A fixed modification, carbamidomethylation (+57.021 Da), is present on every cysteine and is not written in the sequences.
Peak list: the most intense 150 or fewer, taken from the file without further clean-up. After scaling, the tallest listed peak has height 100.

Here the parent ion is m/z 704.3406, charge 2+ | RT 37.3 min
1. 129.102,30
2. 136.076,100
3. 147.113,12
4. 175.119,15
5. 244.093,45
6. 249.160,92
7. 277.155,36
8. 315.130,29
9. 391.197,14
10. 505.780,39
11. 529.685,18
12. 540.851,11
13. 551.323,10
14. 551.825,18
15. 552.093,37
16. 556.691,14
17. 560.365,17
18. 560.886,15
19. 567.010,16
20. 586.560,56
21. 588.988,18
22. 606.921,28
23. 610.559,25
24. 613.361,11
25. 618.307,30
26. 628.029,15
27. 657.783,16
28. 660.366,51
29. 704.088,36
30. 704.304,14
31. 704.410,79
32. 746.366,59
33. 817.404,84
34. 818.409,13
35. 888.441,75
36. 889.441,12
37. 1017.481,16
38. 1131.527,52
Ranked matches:
1) YLNEAAGAAAEEAK (99%)
Elemental formula: C60H94N16O23
Calculated mass: 1406.6678 Da
Mass error: -0.8 ppm
Intensity explained: 56%
Backbone bonds with an ion: 7 of 13
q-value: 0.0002
Source protein: 5'-3' exoribonuclease 1 (Xrn1, P97789)
Residues: 369-382
Protein's organism: Mus musculus
Fragment assignments:
y1-H2O	129.102
Y immonium	136.076
y1	147.113
int(NE)	244.093
a2	249.160
b2	277.155
int(NEA)	315.130
b3	391.197
y6	618.307
y8	746.366
y9	817.404
y9 13C	818.409
y10	888.441
y10 13C	889.441
y11	1017.481
y12	1131.527

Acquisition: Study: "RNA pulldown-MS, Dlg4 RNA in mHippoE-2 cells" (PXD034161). The sample is from Mus musculus. The study seeks RNA-binding proteins that prefer m6A-modified RNA, using a biotinylated RNA bait from a known m6A site in the Dlg4 (PSD-95) mRNA 3'-UTR. Lysates of a mouse hippocampal cell line were pulled down with m6A-RNA, unmodified A-RNA or no RNA, and the eluates were compared by proteomics. Recorded for this sample: strain: mHippoE-2; material: hippocampal cell line lysate; extract: RNA pulldown, streptavidin-agarose, biotin elution. Peptides were generated by digestion with trypsin. For these measurements the instrument was Q Exactive HF.